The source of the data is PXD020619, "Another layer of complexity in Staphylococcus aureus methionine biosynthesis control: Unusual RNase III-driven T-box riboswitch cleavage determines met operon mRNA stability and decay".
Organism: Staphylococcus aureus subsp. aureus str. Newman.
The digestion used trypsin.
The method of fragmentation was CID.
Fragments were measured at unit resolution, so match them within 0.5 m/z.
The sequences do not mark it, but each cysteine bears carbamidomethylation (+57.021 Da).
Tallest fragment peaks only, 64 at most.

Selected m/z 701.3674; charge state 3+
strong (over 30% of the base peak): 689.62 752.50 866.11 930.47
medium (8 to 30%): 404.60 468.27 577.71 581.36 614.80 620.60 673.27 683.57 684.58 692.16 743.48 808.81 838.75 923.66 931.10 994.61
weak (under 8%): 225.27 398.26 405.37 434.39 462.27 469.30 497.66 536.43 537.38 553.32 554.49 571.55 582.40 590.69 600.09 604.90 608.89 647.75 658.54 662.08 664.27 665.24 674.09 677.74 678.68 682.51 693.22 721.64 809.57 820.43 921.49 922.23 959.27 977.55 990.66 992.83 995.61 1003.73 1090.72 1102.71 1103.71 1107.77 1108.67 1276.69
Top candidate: ELENITGHTIADSTGEIK[Label:13C(6)15N(2)]R[Label:13C(6)15N(4)] 99%
Formula: C75[13C]12H146N20[15N]6O33; Theoretical neutral mass: 2101.0770 Da; Matched intensity: 54%; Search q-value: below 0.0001; Source protein: Uncharacterized protein (NWMN_0647, A0A0H3K6N5); Neutral mass: 2101.080 Da; Order taken from the database: E1-L2, N4-I5, T6-G7, G15-E16, I17-R19
Marked peaks: {"434.39": "y(3)", "620.60": "y(5)", "721.64": "y(6)", "808.81": "y(7)", "923.66": "y(8)", "994.61": "y(9)", "1107.77": "y(10)", "554.49": "y(10)++", "604.90": "y(11)++", "673.27": "y(12)++", "752.50": "y(14)++", "866.11": "y(16)++", "930.47": "y(17)++", "1108.67": "b(10)", "590.69": "b(11)++", "743.48": "y(14)-H2O++", "225.27": "b(2)-H2O", "468.27": "b(4)-H2O", "683.57": "b(6)-NH3", "581.36": "b(5)-H2O or b(11)-H2O++", "684.58": "b(6)-NH3 13C"}